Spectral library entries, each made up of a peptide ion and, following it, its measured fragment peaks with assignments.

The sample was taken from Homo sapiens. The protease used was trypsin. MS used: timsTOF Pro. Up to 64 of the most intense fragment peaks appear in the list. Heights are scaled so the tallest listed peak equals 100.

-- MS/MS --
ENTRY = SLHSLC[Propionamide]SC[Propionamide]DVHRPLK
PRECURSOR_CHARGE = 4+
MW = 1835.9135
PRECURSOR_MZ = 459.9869
|#|MZ|Abundance|Ion|
|:---|:---|:---|:---|
|1|210.173|9||
|2|225.100|13|int. HS|
|3|320.173|26|b3-H2O|
|4|325.710|13|y5^2|
|5|335.134|9||
|6|335.176|11||
|7|338.182|47|b3|
|8|357.248|20|y3|
|9|371.159|9||
|10|375.241|16|y6^2|
|11|380.192|14||
|12|385.261|11||
|13|389.192|9||
|14|407.205|36|b4-H2O|
|15|424.220|11||
|16|425.219|44|b4|
|17|432.757|21|y7^2|
|18|436.130|10|int. C[Propionamide]SC[Propionamide]|
|19|443.501|47||
|20|443.757|10||
|21|447.235|43||
|22|455.736|12|precursor-NH3^4|
|23|456.206|11||
|24|476.251|10||
|25|488.284|12||
|26|495.230|14||
|27|496.325|14|y4-NH3|
|28|500.218|9||
|29|511.260|11|y8-NH3^2|
|30|512.239|11||
|31|513.352|42|y4|
|32|519.778|16|y8^2|
|33|519.952|11||
|34|520.287|63|b5-H2O|
|35|522.317|36||
|36|526.209|11|int. C[Propionamide]DVH|
|37|538.299|41|b5|
|38|545.794|11||
|39|546.276|15|y13^3|
|40|547.311|10||
|41|554.239|11||
|42|563.298|21|y9^2|
|43|563.802|38||
|44|567.311|10||
|45|580.288|11||
|46|607.314|17||
|47|633.397|10||
|48|634.338|29||
|49|647.349|18||
|50|648.320|10||
|51|648.361|9||
|52|649.414|13||
|53|650.319|12|y10^2|
|54|650.411|100|y5|
|55|651.320|12||
|56|665.282|12||
|57|725.349|13||
|58|733.410|29||
|59|736.410|11||
|60|749.474|35|y6|
|61|757.389|9||
|62|820.440|42||
|63|863.418|14||
|64|864.504|38|y7|
P(correct): 99%

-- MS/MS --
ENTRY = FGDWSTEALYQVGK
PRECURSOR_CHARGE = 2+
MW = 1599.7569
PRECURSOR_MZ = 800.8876
|#|MZ|Abundance|Ion|
|:---|:---|:---|:---|
|1|219.155|16||
|2|284.199|17||
|3|311.098|24||
|4|328.180|16||
|5|358.185|15||
|6|392.073|14||
|7|409.222|34||
|8|413.243|15||
|9|431.265|16|y4|
|10|440.178|17||
|11|488.197|14|b4-H2O|
|12|498.291|23||
|13|506.205|49|b4|
|14|508.290|20||
|15|509.252|29||
|16|521.279|19||
|17|526.254|17||
|18|545.275|20||
|19|558.283|24||
|20|565.238|19||
|21|567.809|14||
|22|588.313|27||
|23|589.245|16||
|24|589.309|18||
|25|590.291|23||
|26|594.323|56|y5|
|27|596.319|21||
|28|605.283|33||
|29|625.322|14||
|30|643.809|18||
|31|644.338|16||
|32|655.327|16||
|33|666.755|15||
|34|680.856|17||
|35|693.365|20||
|36|701.327|27||
|37|701.356|17||
|38|702.391|100||
|39|707.411|29|y6|
|40|710.330|20||
|41|712.848|17||
|42|773.389|15||
|43|778.437|21|y7|
|44|780.386|15||
|45|790.877|15||
|46|791.403|16||
|47|798.447|84||
|48|803.402|23||
|49|831.435|43||
|50|853.551|32||
|51|862.411|20||
|52|864.405|16||
|53|869.395|16||
|54|907.491|16|y8|
|55|913.473|67||
|56|945.463|15||
|57|946.474|83||
|58|947.465|64||
|59|991.464|14||
|60|1008.534|25|y9|
|61|1095.564|40|y10|
|62|1096.563|46|y10 isotope|
|63|1160.567|33||
|64|1161.555|17||
P(correct): 99%